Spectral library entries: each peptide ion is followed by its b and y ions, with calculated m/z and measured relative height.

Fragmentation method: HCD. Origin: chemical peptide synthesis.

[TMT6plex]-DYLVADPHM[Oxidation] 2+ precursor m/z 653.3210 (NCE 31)
303.112/16 <y(2)>
345.197/6 <b(1)>
400.165/77 <y(3)>
508.260/7 <b(2)>
570.798/5 <b(8)++>
621.345/23 <b(3)>
720.413/12 <b(4)>
791.450/8 <b(5)>
906.477/100 <b(6)>
1003.530/3 <b(7)>

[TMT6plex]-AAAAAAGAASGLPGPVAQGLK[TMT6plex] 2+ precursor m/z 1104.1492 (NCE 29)
301.207/6 <b(1)>
372.244/9 <b(2)>
376.276/14 <y(1)>
443.282/15 <b(3)>
489.360/4 <y(2)>
514.319/19 <b(4)>
546.381/15 <y(3)>
585.356/23 <b(5)>
656.393/21 <b(6)>
674.440/9 <y(4)>
713.414/13 <b(7)>
745.477/15 <y(5)>
784.451/20 <b(8)>
855.489/18 <b(9)>
941.598/9 <y(7)>
942.521/11 <b(10)>
998.620/5 <y(8)>
999.542/16 <b(11)>
1095.672/100 <y(9)>
1112.626/55 <b(12)>
1208.756/5 <y(10)>
1265.778/10 <y(11)>
1352.810/13 <y(12)>
1423.847/10 <y(13)>
1462.822/3 <b(16)>
1494.884/4 <y(14)>
1533.859/2 <b(17)>
1551.906/11 <y(15)>
1622.943/7 <y(16)>
1661.917/2 <b(18)>
1693.980/5 <y(17)>
1765.017/3 <y(18)>
1832.023/2 <b(20)>
1836.054/2 <y(19)>
1907.091/1 <y(20)>

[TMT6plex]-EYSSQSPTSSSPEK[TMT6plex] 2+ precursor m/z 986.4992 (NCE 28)
359.213/45 <b(1)>
376.276/68 <y(1)>
522.276/39 <b(2)>
602.371/97 <y(3)>
609.308/28 <b(3)>
689.403/38 <y(4)>
696.340/22 <b(4)>
776.435/24 <y(5)>
807.396/14 <y(13)++>
824.399/68 <b(5)>
863.467/20 <y(6)>
911.431/100 <b(6)>
964.515/29 <y(7)>
1061.568/88 <y(8)>
1109.531/9 <b(8)>
1148.600/42 <y(9)>
1196.563/11 <b(9)>
1276.658/8 <y(10)>
1283.595/11 <b(10)>
1363.690/11 <y(11)>
1370.627/21 <b(11)>
1450.722/11 <y(12)>
1596.723/8 <b(13)>